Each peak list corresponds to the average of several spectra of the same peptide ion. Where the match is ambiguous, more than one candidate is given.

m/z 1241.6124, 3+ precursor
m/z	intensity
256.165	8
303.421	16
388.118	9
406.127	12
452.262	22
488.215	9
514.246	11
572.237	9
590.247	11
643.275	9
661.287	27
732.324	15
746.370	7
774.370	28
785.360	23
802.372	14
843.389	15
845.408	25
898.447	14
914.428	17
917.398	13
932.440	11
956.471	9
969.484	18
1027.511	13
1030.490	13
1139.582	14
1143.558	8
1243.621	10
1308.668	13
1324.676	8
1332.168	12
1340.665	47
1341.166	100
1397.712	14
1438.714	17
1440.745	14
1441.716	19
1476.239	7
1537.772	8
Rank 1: AIEEM[Oxidation]LASLPAEWC[Carbamidomethyl]NIDILVNNAGLALGM[Oxidation]EPAHK
Confidence in the match: 90%
Also possible: none in contention
Chemical formula: C162H260N42O52S3; Share of listed intensity explained: 34%; Cleavages seen: 10 of 33; Source protein: NADP-dependent 3-hydroxy acid dehydrogenase YdfG (ydfG, P39831); Species: Escherichia coli; Residues whose order the peaks leave open: A1-M5, L6-A7, S8-L19, N22-A23, G24-L25, G28-E30, P31-K34
Ion assignments: 388.12 -> internal EEM[Oxidation]-H2O; 406.13 -> internal EEM[Oxidation]; 452.26 -> y4; 572.24 -> b5-H2O; 590.25 -> b5; 746.37 -> a7; 774.37 -> b7; 785.36 -> y7; 843.39 -> b8-H2O; 898.45 -> y8; 956.47 -> b9-H2O; 969.48 -> y9; 1139.58 -> y11; 1324.68 -> y13; 1438.71 -> y14; 1537.77 -> y15

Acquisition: The analysed material came from Escherichia coli. Fragmentation by HCD.